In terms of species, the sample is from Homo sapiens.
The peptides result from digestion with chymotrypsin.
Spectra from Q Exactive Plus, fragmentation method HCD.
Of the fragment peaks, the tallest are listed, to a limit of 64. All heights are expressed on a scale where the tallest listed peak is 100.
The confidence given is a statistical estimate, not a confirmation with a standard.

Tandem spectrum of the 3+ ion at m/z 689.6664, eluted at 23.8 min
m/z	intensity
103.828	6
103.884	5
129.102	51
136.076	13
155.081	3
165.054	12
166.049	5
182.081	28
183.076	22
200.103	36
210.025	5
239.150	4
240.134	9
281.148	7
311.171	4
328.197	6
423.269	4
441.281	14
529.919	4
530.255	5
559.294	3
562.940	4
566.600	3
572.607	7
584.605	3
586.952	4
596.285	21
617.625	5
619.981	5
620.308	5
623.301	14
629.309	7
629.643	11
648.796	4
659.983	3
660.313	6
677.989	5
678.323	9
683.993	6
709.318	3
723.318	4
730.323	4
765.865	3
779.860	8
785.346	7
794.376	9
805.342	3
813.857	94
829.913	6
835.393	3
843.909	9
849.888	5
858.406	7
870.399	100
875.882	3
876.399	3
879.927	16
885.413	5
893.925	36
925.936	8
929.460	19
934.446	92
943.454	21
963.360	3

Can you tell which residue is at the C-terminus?
Tyrosine (Y)

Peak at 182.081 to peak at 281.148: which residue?
The separation is 99.067, consistent with valine (V) at residue mass 99.068.

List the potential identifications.
  AQKIGGSERC[Carbamidomethyl]PRC[Carbamidomethyl]SQAVY (99%)

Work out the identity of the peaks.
{"imm(Y)": 136.076, "y1": 182.081, "b2-NH3": 183.076, "b2": 200.103, "y2": 281.148, "b3-NH3": 311.171, "b3": 328.197, "b4-H2O": 423.269, "b4": 441.281, "y16+++": 623.301, "y10++": 648.796, "precursor-NH3+++": 683.993, "y13++": 785.346, "b14++": 794.376, "y14-NH3++": 805.342, "y14++": 813.857, "b15-NH3++": 849.888, "b15++": 858.406, "y15++": 870.399, "b16-NH3++": 885.413, "b16++": 893.925, "y16-NH3++": 925.936, "y16++": 934.446, "b17++": 943.454}